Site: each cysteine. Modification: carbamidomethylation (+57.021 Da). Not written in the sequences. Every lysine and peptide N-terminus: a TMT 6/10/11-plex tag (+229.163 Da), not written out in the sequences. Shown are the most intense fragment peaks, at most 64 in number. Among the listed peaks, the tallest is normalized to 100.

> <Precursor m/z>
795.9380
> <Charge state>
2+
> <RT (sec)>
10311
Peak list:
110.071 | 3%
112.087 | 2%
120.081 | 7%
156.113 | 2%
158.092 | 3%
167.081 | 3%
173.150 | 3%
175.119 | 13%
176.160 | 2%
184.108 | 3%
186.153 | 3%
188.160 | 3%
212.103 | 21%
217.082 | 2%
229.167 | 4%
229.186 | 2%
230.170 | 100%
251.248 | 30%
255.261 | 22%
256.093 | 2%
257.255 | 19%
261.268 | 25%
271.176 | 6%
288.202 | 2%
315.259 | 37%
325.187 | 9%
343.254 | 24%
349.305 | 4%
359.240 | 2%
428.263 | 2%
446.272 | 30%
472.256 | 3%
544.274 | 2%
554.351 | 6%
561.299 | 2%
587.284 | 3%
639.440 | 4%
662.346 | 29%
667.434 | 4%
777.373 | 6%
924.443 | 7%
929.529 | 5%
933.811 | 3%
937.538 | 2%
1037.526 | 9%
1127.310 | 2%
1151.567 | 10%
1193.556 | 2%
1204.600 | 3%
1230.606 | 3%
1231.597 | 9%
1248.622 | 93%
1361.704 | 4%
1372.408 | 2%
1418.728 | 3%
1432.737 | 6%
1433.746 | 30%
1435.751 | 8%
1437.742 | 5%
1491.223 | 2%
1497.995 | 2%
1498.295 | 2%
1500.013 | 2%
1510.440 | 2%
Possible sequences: {"IPNIFDTDSALR": 0.99}
Precursor error: -0.1 ppm
Bond coverage: 11 of 11
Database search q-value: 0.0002
Observed mass: 1589.861 Da
Stretches of unproven order: none
Labelled peaks: 175.12 y1 | 288.20 y2 | 359.24 y3 | 446.27 y4 | 561.30 y5 | 662.35 y6 | 777.37 y7 | 924.44 y8 | 1037.53 y9 | 1151.57 y10 | 1248.62 y11 | 343.25 b1 | 554.35 b3 | 667.43 b4 | 929.53 b6 | 158.09 y1-17 | 271.18 y2-17 | 428.26 y4-18 | 544.27 y5-17 | 1230.61 y11-18 | 1231.60 y11-17 | 315.26 a1 | 639.44 a4 | 184.11 internal-PN-28 | 212.10 internal-PN | 217.08 internal-DT | 325.19 internal-PNI | 472.26 internal-PNIF | 587.28 internal-PNIFD | 112.09 imm(R-17) | 120.08 imm(F) | 230.17 tag ion

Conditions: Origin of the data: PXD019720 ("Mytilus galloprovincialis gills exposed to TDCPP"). Material from Mytilus galloprovincialis was analysed. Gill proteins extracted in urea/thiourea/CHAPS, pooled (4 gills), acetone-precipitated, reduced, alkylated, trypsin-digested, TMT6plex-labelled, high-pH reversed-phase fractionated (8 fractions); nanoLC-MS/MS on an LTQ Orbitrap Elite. Cleaved with trypsin. Acquisition was done on LTQ Orbitrap Elite.